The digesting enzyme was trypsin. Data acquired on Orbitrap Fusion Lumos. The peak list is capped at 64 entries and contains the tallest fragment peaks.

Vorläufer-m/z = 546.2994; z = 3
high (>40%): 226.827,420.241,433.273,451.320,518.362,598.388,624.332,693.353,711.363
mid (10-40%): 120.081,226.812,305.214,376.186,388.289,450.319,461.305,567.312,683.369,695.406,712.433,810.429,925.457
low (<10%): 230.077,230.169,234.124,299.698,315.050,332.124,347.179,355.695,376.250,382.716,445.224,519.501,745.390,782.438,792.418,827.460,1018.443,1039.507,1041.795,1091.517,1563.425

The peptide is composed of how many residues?
9 amino acid residues.

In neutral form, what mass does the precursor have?
The calculation (m/z − 1.00728) × 3 returns 1635.876 Da.

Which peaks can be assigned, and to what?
{"y1 +K(+304.21)": 451.320, "y2 +F": 598.388, "y2(2+)": 299.698, "y3 +N": 712.433, "y4 +D": 827.460, "b1 +(+304.21)-D": 420.241, "b2 +F": 567.312, "b3 +G": 624.332, "b4 +S": 711.363, "b5 +V": 810.429, "b6 +D": 925.457, "b7 +N": 1039.507, "y3-17": 695.406, "b4-18": 693.353, "b5-18": 792.418, "a4": 683.369, "a5": 782.438, "int DN": 230.077, "F immonium": 120.081, "intact tag": 305.214}

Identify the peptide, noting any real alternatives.
(+304.21)-DFGSVDNFK(+304.21)
Chance of being right: 0.99